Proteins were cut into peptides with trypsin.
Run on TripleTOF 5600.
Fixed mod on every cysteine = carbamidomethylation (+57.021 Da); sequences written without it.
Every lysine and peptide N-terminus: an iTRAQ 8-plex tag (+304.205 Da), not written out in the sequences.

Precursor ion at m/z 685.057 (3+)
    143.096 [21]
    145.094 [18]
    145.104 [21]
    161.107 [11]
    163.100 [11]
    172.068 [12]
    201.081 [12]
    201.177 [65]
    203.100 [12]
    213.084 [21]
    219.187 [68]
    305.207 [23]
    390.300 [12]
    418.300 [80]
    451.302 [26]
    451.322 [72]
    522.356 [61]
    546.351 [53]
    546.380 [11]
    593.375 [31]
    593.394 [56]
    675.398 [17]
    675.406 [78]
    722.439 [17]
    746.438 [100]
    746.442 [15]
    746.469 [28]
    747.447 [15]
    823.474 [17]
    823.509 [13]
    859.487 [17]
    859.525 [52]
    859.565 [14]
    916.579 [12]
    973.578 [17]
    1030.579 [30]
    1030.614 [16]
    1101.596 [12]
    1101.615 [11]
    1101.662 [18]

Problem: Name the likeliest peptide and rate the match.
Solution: LQEAIGGGAETEAAK [0.99]

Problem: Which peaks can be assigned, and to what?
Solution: 451.322 [y1] | 522.356 [y2] | 593.394 [y3] | 722.439 [y4] | 823.474 [y5] | 418.300 [b1] | 546.351 [b2] | 675.398 [b3] | 746.438 [b4] | 859.525 [b5] | 973.578 [b7] | 1030.579 [b8] | 1101.615 [b9] | 390.300 [a1] | 747.447 [b4 iso1]

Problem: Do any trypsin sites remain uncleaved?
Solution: None.

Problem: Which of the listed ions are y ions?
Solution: y1, y2, y3, y4 and y5.

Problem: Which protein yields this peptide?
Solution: Seed biotin-containing protein SBP65 (Ahy_B08g093365, A0A444Y5Y0), residues 150 to 164 (other genes whose proteins hold it: 1).